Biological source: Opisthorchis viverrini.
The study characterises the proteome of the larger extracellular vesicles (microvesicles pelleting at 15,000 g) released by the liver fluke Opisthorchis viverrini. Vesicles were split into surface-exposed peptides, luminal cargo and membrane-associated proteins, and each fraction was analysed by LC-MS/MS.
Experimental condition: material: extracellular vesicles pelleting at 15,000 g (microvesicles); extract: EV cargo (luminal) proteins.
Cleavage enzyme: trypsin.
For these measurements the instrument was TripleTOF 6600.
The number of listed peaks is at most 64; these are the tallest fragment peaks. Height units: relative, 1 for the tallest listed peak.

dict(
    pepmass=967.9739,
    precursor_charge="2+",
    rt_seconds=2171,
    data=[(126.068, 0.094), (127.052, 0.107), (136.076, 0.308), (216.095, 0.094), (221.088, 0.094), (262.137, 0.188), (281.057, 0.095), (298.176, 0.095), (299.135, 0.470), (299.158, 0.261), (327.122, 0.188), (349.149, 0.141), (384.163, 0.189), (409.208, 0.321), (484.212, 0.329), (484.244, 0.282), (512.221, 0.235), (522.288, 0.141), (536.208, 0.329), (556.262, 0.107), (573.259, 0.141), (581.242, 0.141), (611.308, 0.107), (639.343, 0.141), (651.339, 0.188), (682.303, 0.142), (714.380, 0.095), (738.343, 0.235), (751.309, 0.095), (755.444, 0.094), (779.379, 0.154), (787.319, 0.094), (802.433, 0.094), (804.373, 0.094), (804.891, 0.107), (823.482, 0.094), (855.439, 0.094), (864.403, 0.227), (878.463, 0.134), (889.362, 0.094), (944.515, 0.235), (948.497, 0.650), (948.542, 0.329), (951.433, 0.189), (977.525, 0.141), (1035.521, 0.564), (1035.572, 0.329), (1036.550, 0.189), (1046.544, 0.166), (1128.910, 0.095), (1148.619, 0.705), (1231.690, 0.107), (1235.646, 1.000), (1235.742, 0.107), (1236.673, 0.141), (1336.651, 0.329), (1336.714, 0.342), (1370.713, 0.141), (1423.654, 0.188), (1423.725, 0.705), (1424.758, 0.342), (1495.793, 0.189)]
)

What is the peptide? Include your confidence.
YYGGASTSLSPLSELFDK 0.99

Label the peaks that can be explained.
262.137 [y2] | 409.208 [y3] | 522.288 [y4] | 651.339 [y5] | 948.497 [y8] | 1035.521 [y9] | 1148.619 [y10] | 1235.646 [y11] | 1336.714 [y12] | 1423.725 [y13] | 384.163 [b3] | 512.221 [b5] | 787.319 [b8] | 581.242 [b6-H2O] | 299.135 [a2] | 216.095 [int. GAS] | 298.176 [int. LSP] | 349.149 [int. YGGA] | 136.076 [imm Y]